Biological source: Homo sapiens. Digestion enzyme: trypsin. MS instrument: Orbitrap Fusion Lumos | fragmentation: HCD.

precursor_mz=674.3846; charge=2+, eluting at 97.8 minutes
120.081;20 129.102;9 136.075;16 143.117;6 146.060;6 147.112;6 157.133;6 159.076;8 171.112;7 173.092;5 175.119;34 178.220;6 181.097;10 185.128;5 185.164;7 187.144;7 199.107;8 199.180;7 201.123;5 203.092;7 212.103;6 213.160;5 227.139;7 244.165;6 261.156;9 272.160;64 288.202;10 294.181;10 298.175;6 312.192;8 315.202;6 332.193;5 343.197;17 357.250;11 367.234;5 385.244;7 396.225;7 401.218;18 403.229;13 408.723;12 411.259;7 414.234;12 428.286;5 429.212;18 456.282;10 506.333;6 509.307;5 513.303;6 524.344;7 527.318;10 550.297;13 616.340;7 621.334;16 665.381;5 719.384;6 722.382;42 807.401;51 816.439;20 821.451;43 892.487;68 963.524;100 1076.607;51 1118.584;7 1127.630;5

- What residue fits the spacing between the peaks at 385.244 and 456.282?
  The residue mass of alanine (A) is 71.037, which matches the gap of 71.038.

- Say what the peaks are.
  y10+ = 963.524, y9+ = 892.487, b3+ = 272.160, y11+ = 1076.607, y8+ = 821.451, y7+ = 722.382, F immonium = 120.081, internal-AAVT = 343.197, y6+ = 621.334, y4+ = 403.229, y5+ = 550.297, a4+ = 357.250, b5+ = 456.282, b6+ = 527.318, y1-H2O+ = 129.102, y2+ = 261.156, b2+ = 159.076, b4+ = 385.244, internal-GI = 171.112, internal-IA-CO = 157.133, a3+ = 244.165, y1+ = 147.112, internal-GI-CO = 143.117, a5+ = 428.286, precursor-H2O++ = 665.381, internal-TA = 173.092, y3+ = 332.193, internal-IA = 185.128, internal-VT = 201.123, b4-H2O+ = 367.234, b6-H2O+ = 509.307

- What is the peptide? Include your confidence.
  1. TGIIAAVTAFAANK, 99%

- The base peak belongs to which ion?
  The peak at m/z 963.524 belongs to y10+, i.e. the last 10 residues (AAVTAFAANK), charge 1+.

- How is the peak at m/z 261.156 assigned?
  The annotation at m/z 261.156 is y2+, which stands for the last 2 residues (NK), charge 1+.

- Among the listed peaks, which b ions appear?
  b2, b3, b4, b5 and b6.